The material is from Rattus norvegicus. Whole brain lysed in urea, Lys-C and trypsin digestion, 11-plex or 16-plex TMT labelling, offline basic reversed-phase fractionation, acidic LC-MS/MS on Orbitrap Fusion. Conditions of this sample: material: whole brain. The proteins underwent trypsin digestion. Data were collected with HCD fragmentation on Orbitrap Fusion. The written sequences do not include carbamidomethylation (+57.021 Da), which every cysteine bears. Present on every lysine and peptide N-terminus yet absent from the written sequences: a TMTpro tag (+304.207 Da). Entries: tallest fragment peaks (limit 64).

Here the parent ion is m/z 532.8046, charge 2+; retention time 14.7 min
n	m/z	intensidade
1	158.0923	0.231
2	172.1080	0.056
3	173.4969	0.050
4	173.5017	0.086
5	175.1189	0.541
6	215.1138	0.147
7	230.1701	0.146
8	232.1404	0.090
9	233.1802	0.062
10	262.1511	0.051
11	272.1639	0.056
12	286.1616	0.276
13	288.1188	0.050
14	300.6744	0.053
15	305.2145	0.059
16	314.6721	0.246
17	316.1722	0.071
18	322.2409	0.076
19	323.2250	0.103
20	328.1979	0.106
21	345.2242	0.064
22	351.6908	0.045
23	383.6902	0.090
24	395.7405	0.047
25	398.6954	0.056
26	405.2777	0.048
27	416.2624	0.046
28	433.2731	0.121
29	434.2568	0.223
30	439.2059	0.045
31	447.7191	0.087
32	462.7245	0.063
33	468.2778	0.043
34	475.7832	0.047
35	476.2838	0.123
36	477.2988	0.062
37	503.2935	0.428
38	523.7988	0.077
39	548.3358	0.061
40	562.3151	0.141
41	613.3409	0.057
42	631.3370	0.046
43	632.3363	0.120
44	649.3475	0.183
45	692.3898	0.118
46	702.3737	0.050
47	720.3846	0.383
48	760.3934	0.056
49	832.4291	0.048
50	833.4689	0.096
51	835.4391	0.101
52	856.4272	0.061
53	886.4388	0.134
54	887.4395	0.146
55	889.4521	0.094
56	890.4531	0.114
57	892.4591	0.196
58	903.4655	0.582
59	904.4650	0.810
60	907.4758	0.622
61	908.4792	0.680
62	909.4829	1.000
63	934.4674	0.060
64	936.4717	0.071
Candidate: QESALGR (0.99)
Molecular formula: C38[13C]7H78N12[15N]2O15; Theoretical neutral mass: 1063.5947 Da; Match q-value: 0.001; Protein: A-kinase anchor protein 1, mitochondrial (Akap1, O88884)
Assigned peaks:
y(1): 175.12
y(2): 232.14
y(3): 345.22
y(4): 416.26
y(5): 503.29
y(6): 632.34
b(1): 433.27
b(2): 562.32
b(3): 649.35
b(4): 720.38
b(5): 833.47
y(1)-NH3: 158.09
y(2)-NH3: 215.11
y(3)-NH3: 328.20
b(3)-H2O: 631.34
b(4)-H2O: 702.37
a(1): 405.28
a(4): 692.39
p-H2O^2: 523.80
int. ESA: 288.12
intact tag: 305.21